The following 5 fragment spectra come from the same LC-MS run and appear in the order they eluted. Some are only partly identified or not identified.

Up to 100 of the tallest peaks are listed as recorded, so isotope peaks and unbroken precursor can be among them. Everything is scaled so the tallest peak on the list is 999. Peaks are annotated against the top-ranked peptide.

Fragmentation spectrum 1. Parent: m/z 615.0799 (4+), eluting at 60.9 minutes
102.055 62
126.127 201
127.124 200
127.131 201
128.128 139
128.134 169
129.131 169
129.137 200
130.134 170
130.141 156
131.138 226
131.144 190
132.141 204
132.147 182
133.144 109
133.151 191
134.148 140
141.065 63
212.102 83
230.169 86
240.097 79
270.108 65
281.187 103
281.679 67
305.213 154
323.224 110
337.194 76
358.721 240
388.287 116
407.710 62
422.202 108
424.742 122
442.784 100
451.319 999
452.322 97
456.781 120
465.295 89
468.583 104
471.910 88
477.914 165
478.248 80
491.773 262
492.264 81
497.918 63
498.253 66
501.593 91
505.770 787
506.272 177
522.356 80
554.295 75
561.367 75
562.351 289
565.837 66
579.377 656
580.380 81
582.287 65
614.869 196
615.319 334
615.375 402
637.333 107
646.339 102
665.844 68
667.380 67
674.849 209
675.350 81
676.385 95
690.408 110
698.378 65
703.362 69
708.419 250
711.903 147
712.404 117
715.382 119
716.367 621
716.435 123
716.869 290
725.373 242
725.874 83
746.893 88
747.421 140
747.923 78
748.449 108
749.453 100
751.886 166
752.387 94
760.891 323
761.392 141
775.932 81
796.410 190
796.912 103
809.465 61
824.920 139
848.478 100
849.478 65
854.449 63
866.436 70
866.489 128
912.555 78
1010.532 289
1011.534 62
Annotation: y1 = 451.319 | y2 = 579.377 | y3 = 708.419 | y4 = 809.465 | y5 = 866.489 | b4^2 = 407.710 | b6 = 1010.532 | b6^2 = 505.770 | b7^2 = 554.295 | b9^2 = 646.339 | b10^2 = 674.849 | b11^2 = 725.373 | b12^2 = 760.891 | b13^2 = 796.410 | b14^2 = 824.920 | y2-H2O = 561.367 | y2-NH3 = 562.351 | y2-NH3^2 = 281.679 | y3-H2O = 690.408 | y5-H2O = 848.478 | y5-H2O^2 = 424.742 | y12-H2O^2 = 715.382 | b4-H3PO4 = 716.435 | b4-H3PO4^2 = 358.721 | b6-H3PO4 = 912.555 | b6-H3PO4^2 = 456.781 | b9-H2O^2 = 637.333 | b10-H2O^2 = 665.844 | b11-H3PO4^2 = 676.385 | b11-H2O^2 = 716.367 | b12-H3PO4^2 = 711.903 | b12-H2O^2 = 751.886 | b13-H3PO4^2 = 747.421 | b14-H3PO4^2 = 775.932 | b15-H2O^2 = 866.436 | immonium E = 102.055 | intact tag = 305.213 | tag reporter = 126.127 | tag reporter = 127.124 | tag reporter = 127.131 | tag reporter = 128.128 | tag reporter = 128.134 | tag reporter = 129.131 | tag reporter = 129.137 | tag reporter = 130.134 | tag reporter = 130.141 | tag reporter = 131.138 | tag reporter = 131.144 | tag reporter = 132.141 | tag reporter = 132.147 | tag reporter = 133.144 | tag reporter = 133.151 | tag reporter = 134.148 | y1 M+1 = 452.322 | b6^2 M+1 = 506.272 | y2 M+1 = 580.380 | b10^2 M+1 = 675.350 | b12-H3PO4^2 M+1 = 712.404 | b11-H2O^2 M+1 = 716.869 | b11^2 M+1 = 725.874 | b13-H3PO4^2 M+1 = 747.923 | b12-H2O^2 M+1 = 752.387 | b12^2 M+1 = 761.392 | b13^2 M+1 = 796.912 | y5-H2O M+1 = 849.478 | b6 M+1 = 1011.534
Top candidate: (+304.21)-SRVS(+79.97)PVPPSGTAAGTEQK(+304.21)
How sure: strong
Lower-ranked matches: (+304.21)-S(+79.97)RVSPVPPSGTAAGTEQK(+304.21) - very weak
Calculated mass: 2456.2921 Da
Bonds covered: 12 of 17

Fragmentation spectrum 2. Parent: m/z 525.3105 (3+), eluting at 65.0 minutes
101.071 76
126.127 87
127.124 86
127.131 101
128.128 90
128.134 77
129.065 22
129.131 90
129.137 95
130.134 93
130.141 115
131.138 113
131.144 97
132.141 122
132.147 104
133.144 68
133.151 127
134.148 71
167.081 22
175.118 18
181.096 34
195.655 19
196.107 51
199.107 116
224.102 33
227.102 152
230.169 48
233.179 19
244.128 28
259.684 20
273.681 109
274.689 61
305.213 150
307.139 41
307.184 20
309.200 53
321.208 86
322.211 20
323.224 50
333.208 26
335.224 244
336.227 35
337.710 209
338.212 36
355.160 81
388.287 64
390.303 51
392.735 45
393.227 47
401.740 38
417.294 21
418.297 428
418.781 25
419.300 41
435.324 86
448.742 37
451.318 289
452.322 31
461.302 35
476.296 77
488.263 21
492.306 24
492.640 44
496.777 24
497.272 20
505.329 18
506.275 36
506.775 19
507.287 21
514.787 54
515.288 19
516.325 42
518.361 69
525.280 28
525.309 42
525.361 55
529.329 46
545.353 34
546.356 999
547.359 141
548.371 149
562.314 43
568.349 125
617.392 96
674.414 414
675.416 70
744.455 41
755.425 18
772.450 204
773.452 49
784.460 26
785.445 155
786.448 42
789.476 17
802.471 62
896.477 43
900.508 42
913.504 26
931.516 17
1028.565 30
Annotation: y1 = 451.318 | y2 = 548.371 | y2^2 = 274.689 | y3 = 617.392 | y3^2 = 309.200 | y4 = 674.414 | y4^2 = 337.710 | y5 = 802.471 | y5^2 = 401.740 | y6 = 931.516 | y7 = 1028.565 | y7^2 = 514.787 | b1 = 418.297 | b2 = 546.356 | b4 = 772.450 | b5 = 900.508 | y5-H2O = 784.460 | y5-NH3 = 785.445 | y5-H2O^2 = 392.735 | y5-NH3^2 = 393.227 | y6-H2O = 913.504 | y7-NH3^2 = 506.275 | b2-NH3 = 529.329 | b4-NH3 = 755.425 | a1 = 390.303 | a2 = 518.361 | a4 = 744.455 | precursor^3 = 525.309 | internal-S(-18.01)P = 167.081 | internal-PE-CO = 199.107 | internal-GS(-18.01)P = 224.102 | internal-PE = 227.102 | internal-QPE = 355.160 | immonium Q = 101.071 | intact tag = 305.213 | tag reporter = 126.127 | tag reporter = 127.124 | tag reporter = 127.131 | tag reporter = 128.128 | tag reporter = 128.134 | tag reporter = 129.131 | tag reporter = 129.137 | tag reporter = 130.134 | tag reporter = 130.141 | tag reporter = 131.138 | tag reporter = 131.144 | tag reporter = 132.141 | tag reporter = 132.147 | tag reporter = 133.144 | tag reporter = 133.151 | tag reporter = 134.148 | y4^2 M+1 = 338.212 | b1 M+1 = 419.300 | y1 M+1 = 452.322 | y7-NH3^2 M+1 = 506.775 | y7^2 M+1 = 515.288 | b2 M+1 = 547.359 | y4 M+1 = 675.416 | b4 M+1 = 773.452 | y5-NH3 M+1 = 786.448
Top candidate: (+304.21)-LQPEQGS(-18.01)PK(+304.21)
How sure: strong
Calculated mass: 1572.9121 Da
Bonds covered: 8 of 8
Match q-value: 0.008

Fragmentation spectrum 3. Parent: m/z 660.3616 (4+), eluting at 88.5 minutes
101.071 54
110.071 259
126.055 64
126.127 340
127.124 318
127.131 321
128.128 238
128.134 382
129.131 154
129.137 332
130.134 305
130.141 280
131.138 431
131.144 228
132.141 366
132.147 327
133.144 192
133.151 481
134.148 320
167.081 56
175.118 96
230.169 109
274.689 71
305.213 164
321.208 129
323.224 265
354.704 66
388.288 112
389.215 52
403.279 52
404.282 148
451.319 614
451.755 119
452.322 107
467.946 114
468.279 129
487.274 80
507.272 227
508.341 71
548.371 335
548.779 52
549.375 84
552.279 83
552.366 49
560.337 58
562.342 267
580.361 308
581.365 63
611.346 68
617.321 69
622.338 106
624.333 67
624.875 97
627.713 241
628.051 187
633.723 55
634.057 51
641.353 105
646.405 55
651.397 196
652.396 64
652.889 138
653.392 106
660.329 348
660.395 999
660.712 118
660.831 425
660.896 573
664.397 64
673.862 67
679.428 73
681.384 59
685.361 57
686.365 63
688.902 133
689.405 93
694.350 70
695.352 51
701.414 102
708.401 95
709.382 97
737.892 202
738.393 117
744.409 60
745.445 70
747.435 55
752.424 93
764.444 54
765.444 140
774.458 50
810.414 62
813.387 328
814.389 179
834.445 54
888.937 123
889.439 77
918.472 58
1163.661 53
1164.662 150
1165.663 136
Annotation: y1 = 451.319 | y2 = 580.361 | y3 = 651.397 | y8 = 1164.662 | y9^2 = 611.346 | b5^2 = 617.321 | b6^2 = 673.862 | b7^2 = 709.382 | b8^2 = 737.892 | b6-H3PO4^2 = 624.875 | b8-H3PO4^2 = 688.902 | b9-H3PO4^2 = 745.445 | immonium Q = 101.071 | intact tag = 305.213 | tag reporter = 126.127 | tag reporter = 127.124 | tag reporter = 127.131 | tag reporter = 128.128 | tag reporter = 128.134 | tag reporter = 129.131 | tag reporter = 129.137 | tag reporter = 130.134 | tag reporter = 130.141 | tag reporter = 131.138 | tag reporter = 131.144 | tag reporter = 132.141 | tag reporter = 132.147 | tag reporter = 133.144 | tag reporter = 133.151 | tag reporter = 134.148 | y1 M+1 = 452.322 | y2 M+1 = 581.365 | y3 M+1 = 652.396 | b8-H3PO4^2 M+1 = 689.405 | b8^2 M+1 = 738.393 | y8 M+1 = 1165.663
Top candidate: (+304.21)-AK(+304.21)S(+79.97)EELAGLGSQQAEK(+304.21)
How sure: strong
Calculated mass: 2637.4196 Da
Bonds covered: 7 of 15
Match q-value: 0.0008

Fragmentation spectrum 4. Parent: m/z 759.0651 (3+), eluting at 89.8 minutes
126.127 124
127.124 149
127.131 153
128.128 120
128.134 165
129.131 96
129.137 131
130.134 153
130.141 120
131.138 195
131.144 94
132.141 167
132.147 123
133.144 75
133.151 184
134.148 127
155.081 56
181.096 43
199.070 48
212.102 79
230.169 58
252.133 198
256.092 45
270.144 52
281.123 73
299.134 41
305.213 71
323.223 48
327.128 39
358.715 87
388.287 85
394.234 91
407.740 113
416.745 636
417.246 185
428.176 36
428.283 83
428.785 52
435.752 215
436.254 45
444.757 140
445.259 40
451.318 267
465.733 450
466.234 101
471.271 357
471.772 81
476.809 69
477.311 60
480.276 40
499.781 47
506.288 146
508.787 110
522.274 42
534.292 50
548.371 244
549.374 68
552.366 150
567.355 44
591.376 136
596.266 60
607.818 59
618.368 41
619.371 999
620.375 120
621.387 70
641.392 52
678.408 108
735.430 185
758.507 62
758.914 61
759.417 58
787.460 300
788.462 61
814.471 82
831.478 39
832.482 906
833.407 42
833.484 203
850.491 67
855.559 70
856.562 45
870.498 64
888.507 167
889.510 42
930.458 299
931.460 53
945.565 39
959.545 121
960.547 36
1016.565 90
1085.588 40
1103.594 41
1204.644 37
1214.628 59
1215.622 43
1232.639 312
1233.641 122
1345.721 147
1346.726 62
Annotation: y1 = 451.318 | y2 = 552.366 | y5 = 833.407 | y6 = 930.458 | y6^2 = 465.733 | y7^2 = 522.274 | b2 = 506.288 | b3 = 619.371 | b5 = 787.460 | b6 = 888.507 | b7 = 959.545 | b8 = 1016.565 | b9 = 1103.594 | b10 = 1232.639 | b11 = 1345.721 | y3-H3PO4 = 621.387 | y4-H3PO4 = 678.408 | y5-H3PO4 = 735.430 | y6-H3PO4 = 832.482 | y6-H3PO4^2 = 416.745 | y7-H3PO4 = 945.565 | b6-H2O = 870.498 | b9-H2O = 1085.588 | b10-H2O = 1214.628 | a3 = 591.376 | a10 = 1204.644 | internal-PG = 155.081 | internal-PGG = 212.102 | internal-PAT-H2O = 252.133 | internal-PAT = 270.144 | intact tag = 305.213 | tag reporter = 126.127 | tag reporter = 127.124 | tag reporter = 127.131 | tag reporter = 128.128 | tag reporter = 128.134 | tag reporter = 129.131 | tag reporter = 129.137 | tag reporter = 130.134 | tag reporter = 130.141 | tag reporter = 131.138 | tag reporter = 131.144 | tag reporter = 132.141 | tag reporter = 132.147 | tag reporter = 133.144 | tag reporter = 133.151 | tag reporter = 134.148 | y6-H3PO4^2 M+1 = 417.246 | y6^2 M+1 = 466.234 | b3 M+1 = 620.375 | b5 M+1 = 788.462 | y6-H3PO4 M+1 = 833.484 | b6 M+1 = 889.510 | y6 M+1 = 931.460 | b7 M+1 = 960.547 | b10-H2O M+1 = 1215.622 | b10 M+1 = 1233.641 | b11 M+1 = 1346.726
Top candidate: (+304.21)-SNLPATAGSEIPGGS(+79.97)TK(+304.21)
How sure: very strong
Calculated mass: 2274.1754 Da
Bonds covered: 12 of 16
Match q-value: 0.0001

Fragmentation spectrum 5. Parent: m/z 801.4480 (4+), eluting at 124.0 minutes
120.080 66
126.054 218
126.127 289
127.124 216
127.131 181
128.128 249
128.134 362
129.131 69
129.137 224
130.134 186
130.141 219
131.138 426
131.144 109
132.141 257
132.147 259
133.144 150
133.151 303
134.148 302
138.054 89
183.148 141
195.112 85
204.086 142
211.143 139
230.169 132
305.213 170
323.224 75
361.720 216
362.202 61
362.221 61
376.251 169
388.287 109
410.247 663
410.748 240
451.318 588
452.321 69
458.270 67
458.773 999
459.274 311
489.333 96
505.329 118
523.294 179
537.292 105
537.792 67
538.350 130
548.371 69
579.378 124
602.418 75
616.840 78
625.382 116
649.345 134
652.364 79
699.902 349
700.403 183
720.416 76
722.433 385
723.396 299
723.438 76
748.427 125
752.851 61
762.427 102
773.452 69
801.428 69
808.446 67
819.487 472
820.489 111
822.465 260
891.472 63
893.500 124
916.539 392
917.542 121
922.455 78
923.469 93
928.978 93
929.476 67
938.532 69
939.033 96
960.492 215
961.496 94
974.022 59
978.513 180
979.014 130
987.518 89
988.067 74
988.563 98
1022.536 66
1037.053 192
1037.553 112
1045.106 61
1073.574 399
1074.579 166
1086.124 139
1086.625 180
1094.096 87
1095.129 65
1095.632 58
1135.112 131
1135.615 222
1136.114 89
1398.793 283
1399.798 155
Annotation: y1 = 451.318 | y2 = 538.350 | y3 = 625.382 | y4 = 722.433 | y4^2 = 361.720 | y5 = 819.487 | y5^2 = 410.247 | y6 = 916.539 | y6^2 = 458.773 | b1 = 376.251 | b2 = 489.333 | b3 = 602.418 | b15^2 = 987.518 | b16^2 = 1037.053 | b10-H3PO4 = 1398.793 | b10-H3PO4^2 = 699.902 | b11-H3PO4^2 = 748.427 | b14-H2O^2 = 928.978 | b15-H3PO4^2 = 938.532 | b15-H2O^2 = 978.513 | b16-H3PO4^2 = 988.067 | b18-H3PO4^2 = 1095.129 | b18-H2O^2 = 1135.112 | b18-NH3^2 = 1135.615 | internal-PP = 195.112 | intact tag = 305.213 | tag reporter = 126.127 | tag reporter = 127.124 | tag reporter = 127.131 | tag reporter = 128.128 | tag reporter = 128.134 | tag reporter = 129.131 | tag reporter = 129.137 | tag reporter = 130.134 | tag reporter = 130.141 | tag reporter = 131.138 | tag reporter = 131.144 | tag reporter = 132.141 | tag reporter = 132.147 | tag reporter = 133.144 | tag reporter = 133.151 | tag reporter = 134.148 | y4^2 M+1 = 362.221 | y5^2 M+1 = 410.748 | y1 M+1 = 452.321 | y6^2 M+1 = 459.274 | b10-H3PO4^2 M+1 = 700.403 | y4 M+1 = 723.438 | y5 M+1 = 820.489 | y6 M+1 = 917.542 | b14-H2O^2 M+1 = 929.476 | b15-H3PO4^2 M+1 = 939.033 | b15-H2O^2 M+1 = 979.014 | b16-H3PO4^2 M+1 = 988.563 | b16^2 M+1 = 1037.553 | b18-H3PO4^2 M+1 = 1095.632 | b18-NH3^2 M+1 = 1136.114 | b10-H3PO4 M+1 = 1399.798
Top candidate: (+304.21)-AILSEQNRIS(+79.97)PPPSVVLTPPPSSK(+304.21)
How sure: moderate
Lower-ranked matches: (+304.21)-AILS(+79.97)EQNRISPPPSVVLTPPPSSK(+304.21) - very weak

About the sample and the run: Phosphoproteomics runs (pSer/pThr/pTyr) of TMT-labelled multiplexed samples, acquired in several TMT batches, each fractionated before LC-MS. Sample details: fraction: 1. Enzyme: trypsin. The data were collected using HCD fragmentation.